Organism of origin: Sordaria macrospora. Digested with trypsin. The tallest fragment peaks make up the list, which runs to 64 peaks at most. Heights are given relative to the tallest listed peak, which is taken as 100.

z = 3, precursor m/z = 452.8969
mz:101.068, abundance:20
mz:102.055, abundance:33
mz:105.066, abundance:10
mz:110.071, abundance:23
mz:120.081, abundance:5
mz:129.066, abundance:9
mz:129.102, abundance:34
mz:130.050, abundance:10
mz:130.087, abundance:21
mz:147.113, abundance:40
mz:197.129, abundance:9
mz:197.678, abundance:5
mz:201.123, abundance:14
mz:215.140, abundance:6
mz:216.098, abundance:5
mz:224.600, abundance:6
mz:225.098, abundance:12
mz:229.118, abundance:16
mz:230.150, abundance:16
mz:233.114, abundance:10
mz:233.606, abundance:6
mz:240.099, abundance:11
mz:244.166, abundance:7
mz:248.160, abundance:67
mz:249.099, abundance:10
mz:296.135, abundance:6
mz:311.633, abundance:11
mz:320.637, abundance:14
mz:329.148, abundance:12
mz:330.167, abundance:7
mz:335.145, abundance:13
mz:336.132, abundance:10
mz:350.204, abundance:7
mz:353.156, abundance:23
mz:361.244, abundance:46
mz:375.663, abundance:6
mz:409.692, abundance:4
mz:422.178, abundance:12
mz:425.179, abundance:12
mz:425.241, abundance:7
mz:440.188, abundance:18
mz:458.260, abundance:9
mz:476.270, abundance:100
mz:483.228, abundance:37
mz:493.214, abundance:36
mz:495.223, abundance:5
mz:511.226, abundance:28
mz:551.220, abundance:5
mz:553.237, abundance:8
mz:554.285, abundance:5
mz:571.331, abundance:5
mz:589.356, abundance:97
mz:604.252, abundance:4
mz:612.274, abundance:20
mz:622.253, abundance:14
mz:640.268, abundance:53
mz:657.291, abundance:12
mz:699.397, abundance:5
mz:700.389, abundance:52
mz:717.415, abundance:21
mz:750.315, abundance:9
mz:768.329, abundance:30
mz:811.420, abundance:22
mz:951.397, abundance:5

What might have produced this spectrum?
SQHSAEQLDLTK
Posterior probability: 99%

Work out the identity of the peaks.
- y1, 147.113
- y2, 248.160
- y3, 361.244
- y4, 476.270
- y5, 589.356
- y6, 717.415
- b2, 216.098
- b3, 353.156
- b4, 440.188
- b5, 511.226
- b6, 640.268
- b6++, 320.637
- b7, 768.329
- y1-H2O, 129.102
- y1-NH3, 130.087
- y2-H2O, 230.150
- y4-H2O, 458.260
- y6-H2O, 699.397
- y6-NH3, 700.389
- y6-H2O++, 350.204
- b3-H2O, 335.145
- b3-NH3, 336.132
- b4-H2O, 422.178
- b5-H2O, 493.214
- b6-H2O, 622.253
- b6-H2O++, 311.633
- b7-H2O, 750.315
- b7-H2O++, 375.663
- a5, 483.228
- a6, 612.274
- int. LT-H2O, 197.129
- int. LD-CO, 201.123
- int. LT, 215.140
- int. HS, 225.098
- int. LD, 229.118
- int. HSA, 296.135
- int. AEQ, 329.148
- int. DLT, 330.167
- int. HSAE, 425.179
- immonium E, 102.055
- immonium H, 110.071

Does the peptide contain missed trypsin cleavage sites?
No missed cleavages.

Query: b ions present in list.
b2, b3, b4, b5, b6 and b7.

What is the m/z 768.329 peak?
m/z 768.329 = b7; the first 7 residues (SQHSAEQ), charge 1+.

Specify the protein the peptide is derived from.
ABC transporter domain-containing protein (SMACR_05099, A0A8S8ZWU8), residues 463 to 474.